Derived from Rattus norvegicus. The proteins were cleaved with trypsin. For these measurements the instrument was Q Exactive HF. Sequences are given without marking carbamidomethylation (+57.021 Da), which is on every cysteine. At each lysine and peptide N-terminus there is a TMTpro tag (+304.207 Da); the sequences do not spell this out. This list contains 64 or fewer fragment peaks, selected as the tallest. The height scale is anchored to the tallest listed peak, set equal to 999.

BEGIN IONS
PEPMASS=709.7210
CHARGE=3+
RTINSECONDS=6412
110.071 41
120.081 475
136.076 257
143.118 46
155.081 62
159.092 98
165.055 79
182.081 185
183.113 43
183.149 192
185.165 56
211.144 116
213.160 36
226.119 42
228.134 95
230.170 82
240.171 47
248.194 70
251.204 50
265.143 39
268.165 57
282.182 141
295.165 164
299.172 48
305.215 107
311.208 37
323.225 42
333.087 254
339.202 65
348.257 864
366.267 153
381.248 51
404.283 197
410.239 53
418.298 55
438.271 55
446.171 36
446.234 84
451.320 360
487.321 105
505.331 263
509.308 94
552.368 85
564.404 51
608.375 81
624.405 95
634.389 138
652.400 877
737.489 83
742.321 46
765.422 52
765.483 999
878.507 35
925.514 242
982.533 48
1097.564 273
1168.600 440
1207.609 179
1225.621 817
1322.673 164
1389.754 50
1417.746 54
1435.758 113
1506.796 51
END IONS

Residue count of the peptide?
It contains 18 residues.

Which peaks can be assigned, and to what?
* 182.081 = y1 +Y
* 295.165 = y2 +I
* 404.283 = b1 +V
* 505.331 = b2 +T
* 652.400 = b3 +F
* 765.483 = b4 +L
* 925.514 = b5 +C
* 982.533 = b6 +G
* 1097.564 = b7 +D
* 1168.600 = b8 +A
* 1225.621 = b9 +G
* 1322.673 = b10 +P
* 1435.758 = b11 +L
* 1506.796 = b12 +A
* 487.321 = b2-H2O
* 634.389 = b3-H2O
* 1207.609 = b9-H2O
* 1417.746 = b11-H2O
* 624.405 = a3
* 737.489 = a4
* 155.081 = GP internal
* 183.149 = PL-CO internal
* 185.165 = VI-CO internal
* 211.144 = PL internal
* 213.160 = VI internal
* 226.119 = AGP internal
* 228.134 = AVG internal
* 268.165 = GPL internal
* 282.182 = PLA internal
* 299.172 = AVGA internal
* 333.087 = CGD internal
* 339.202 = AGPL internal
* 381.248 = PLAV internal
* 438.271 = PLAVG internal
* 446.171 = LCGD internal
* 509.308 = PLAVGA internal
* 120.081 = F immonium
* 136.076 = Y immonium
* 305.215 = intact tag

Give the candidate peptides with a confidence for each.
VTFLCGDAGPLAVGAVIY
Confidence: 99%